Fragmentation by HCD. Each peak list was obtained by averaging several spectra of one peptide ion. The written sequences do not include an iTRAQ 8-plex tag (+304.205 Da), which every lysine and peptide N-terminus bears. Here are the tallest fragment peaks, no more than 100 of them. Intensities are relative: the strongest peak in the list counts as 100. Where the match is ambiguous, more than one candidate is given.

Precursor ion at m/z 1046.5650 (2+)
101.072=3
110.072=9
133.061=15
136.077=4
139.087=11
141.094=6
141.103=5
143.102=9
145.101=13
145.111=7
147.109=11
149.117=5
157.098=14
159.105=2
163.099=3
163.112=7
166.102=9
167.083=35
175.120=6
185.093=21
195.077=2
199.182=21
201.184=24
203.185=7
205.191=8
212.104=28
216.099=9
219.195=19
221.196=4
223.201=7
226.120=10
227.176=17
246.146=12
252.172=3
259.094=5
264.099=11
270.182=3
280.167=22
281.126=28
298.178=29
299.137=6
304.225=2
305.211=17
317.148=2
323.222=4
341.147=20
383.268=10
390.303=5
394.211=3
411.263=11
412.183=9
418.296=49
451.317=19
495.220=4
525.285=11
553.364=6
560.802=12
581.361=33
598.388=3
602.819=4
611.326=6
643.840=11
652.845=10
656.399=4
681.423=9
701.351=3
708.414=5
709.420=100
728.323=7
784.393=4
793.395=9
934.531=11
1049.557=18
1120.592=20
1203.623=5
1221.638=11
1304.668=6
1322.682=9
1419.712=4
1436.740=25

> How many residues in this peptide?
A total of 16 residues.

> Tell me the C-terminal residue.
Asparagine, written N.

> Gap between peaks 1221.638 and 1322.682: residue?
Between the peaks lies a gap of 101.044, matching threonine (T), for which the residue mass is 101.048.

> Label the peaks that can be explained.
imm Q 101.07 | y1 133.06 | imm Y 136.08 | y2 246.15 | internal PSL-H2O 280.17 | internal NPS-H2O 281.13 | internal PSL 298.18 | internal NPS 299.14 | whole tag 305.21 | internal TTN 317.15 | internal PQD 341.15 | a1 390.30 | internal PSLI 411.26 | internal PQDA 412.18 | b1 418.30 | a2 553.36 | b2 581.36 | y6 656.40 | a3 681.42 | b3 709.42 | b5 934.53 | b6 1049.56 | b7 1120.59 | b8-H2O 1203.62 | b8 1221.64 | b9-H2O 1304.67 | b9 1322.68 | b10-NH3 1419.71 | b10 1436.74

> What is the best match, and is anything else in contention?
LYQPQDATTNPSLILN (near certain, 99%)

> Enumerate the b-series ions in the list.
b1, b2, b3, b5, b6, b7, b8, b9 and b10.

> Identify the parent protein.
Transaldolase B (talB, P0A870), residues 26 to 41.

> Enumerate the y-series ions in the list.
y1, y2 and y6.

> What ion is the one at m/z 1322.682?
m/z 1322.682 is identified as b9, representing the first 9 residues (LYQPQDATT), charge 1+.